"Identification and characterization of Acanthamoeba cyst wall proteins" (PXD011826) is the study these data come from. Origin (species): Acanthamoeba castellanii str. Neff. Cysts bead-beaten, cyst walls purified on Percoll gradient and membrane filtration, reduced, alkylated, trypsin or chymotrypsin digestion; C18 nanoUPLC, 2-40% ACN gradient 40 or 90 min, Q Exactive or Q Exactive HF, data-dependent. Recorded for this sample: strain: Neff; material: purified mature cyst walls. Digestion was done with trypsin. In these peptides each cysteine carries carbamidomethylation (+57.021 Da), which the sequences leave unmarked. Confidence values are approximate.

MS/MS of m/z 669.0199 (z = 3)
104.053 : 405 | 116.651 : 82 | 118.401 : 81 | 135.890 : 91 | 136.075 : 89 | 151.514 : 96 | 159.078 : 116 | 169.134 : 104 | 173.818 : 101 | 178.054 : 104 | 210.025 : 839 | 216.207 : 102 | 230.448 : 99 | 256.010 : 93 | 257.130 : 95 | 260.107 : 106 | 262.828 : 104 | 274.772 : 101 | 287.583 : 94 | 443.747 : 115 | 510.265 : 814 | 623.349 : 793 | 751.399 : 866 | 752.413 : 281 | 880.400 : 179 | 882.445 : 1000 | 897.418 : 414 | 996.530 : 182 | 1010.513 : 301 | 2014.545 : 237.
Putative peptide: TPINQLDDLIMQLYATR, highly likely
Mods: none; Calculated monoisotopic mass: 2004.0350 Da; Matched intensity: 61%; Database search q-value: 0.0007; From protein: Chorismate mutase subfamily protein (ACA1_188360, L8GTG4); Observed mass: 2004.038 Da
Explained peaks: 104.053: immonium M, 136.075: immonium Y, 260.107: internal MQ, 510.265: y_4, 623.349: y_5, 751.399: y_6, 880.400: b_8-NH3, 882.445: y_7, 897.418: b_8, 1010.513: b_9